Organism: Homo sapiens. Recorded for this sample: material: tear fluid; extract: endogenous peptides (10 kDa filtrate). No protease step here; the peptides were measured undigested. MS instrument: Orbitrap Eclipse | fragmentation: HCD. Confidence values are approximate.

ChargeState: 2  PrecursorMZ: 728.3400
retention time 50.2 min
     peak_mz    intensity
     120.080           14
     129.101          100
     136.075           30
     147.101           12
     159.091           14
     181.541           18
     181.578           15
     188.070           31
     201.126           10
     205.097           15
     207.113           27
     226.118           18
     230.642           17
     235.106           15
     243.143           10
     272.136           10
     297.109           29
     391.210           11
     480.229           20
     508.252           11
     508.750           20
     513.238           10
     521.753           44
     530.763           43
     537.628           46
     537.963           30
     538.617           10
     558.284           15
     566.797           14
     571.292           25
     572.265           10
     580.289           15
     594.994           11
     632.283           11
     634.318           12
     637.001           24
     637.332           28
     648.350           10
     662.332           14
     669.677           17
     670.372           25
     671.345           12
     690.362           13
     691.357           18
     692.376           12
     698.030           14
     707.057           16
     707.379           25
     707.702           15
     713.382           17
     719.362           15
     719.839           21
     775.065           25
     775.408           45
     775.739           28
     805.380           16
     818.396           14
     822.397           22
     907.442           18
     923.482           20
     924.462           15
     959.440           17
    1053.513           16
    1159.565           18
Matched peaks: 297.11 -> y2 +YD; 243.14 -> b2 +KN; 691.36 -> b6; 822.40 -> b7 +M; 959.44 -> b8 +H; 480.23 -> b8^2; 530.76 -> b9^2 +T; 1159.57 -> b10 +V; 580.29 -> b10^2; 226.12 -> b2-17; 805.38 -> b7-17; 521.75 -> b9-18^2; 571.29 -> b10-18^2; 719.84 -> parent-17^2; 120.08 -> imm. F; 136.08 -> imm. Y
Call: KNFGLMMHTVYD
Confidence: 99%
Lower-ranked matches: nothing close
PTMs: none | Chemical formula: C65H98N16O18S2 | Monoisotopic mass: 1454.6686 Da | Matched intensity: 28% | Bond coverage: 6 of 11 | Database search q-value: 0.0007 | Source protein: Mammaglobin-B (SCGB2A1, O75556) | Location: 75-86 | Protein's organism: Homo sapiens | Precursor neutral mass: 1454.665 Da